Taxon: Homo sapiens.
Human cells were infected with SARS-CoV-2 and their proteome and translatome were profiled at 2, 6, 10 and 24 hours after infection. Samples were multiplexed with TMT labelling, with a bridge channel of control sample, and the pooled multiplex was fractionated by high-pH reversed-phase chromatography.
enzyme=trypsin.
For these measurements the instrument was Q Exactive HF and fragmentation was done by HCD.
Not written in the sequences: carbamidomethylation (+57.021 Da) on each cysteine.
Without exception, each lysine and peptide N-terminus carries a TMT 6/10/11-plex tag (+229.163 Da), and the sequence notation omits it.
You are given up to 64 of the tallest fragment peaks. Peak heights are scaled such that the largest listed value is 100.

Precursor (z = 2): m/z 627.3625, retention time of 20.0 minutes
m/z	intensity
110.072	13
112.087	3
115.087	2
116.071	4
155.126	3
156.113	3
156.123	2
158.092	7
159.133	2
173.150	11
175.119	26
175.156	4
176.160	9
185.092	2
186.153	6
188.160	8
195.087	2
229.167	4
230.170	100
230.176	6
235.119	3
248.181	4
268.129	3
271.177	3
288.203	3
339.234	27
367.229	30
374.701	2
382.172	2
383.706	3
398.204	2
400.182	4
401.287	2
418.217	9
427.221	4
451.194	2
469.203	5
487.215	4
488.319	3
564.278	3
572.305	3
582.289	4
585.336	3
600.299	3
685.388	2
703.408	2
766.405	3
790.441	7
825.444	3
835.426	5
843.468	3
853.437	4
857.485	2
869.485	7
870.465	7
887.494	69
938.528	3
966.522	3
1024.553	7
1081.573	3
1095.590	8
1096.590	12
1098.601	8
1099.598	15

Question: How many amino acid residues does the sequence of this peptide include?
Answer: 9 residues long.

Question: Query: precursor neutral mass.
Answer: That works out to 1252.710 Da: (m/z − 1.00728) × 2.

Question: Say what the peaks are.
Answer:
cleaved tag	230.170
y8	887.494
b1	367.229
a1	339.234
y1	175.119
imm(H)	110.072
b6-18^2	418.217
y1-17	158.092
y8-17	870.465
y8-18	869.485
y7	790.441
b6-18	835.426
b6	853.437
PSTNS internal	487.215
PSTN internal	400.182
b6^2	427.221
b7	966.522
y2-17	271.177
b5^2	383.706
PSTNSL internal	600.299
a7	938.528
imm(R-17)	112.087
y2	288.203
y4	488.319
b5	766.405
a6	825.444
y5-17	585.336
PS internal	185.092
y6	703.408
b5-18^2	374.701
y3	401.287

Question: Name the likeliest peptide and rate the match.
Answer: HPSTNSLLR
Chance of being right: 0.99

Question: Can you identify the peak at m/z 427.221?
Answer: Peak at m/z 427.221, assigned b6^2: the first 6 residues (HPSTNS), charge 2+.

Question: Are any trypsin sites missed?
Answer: None.

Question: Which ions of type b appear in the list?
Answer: b1, b5, b6 and b7.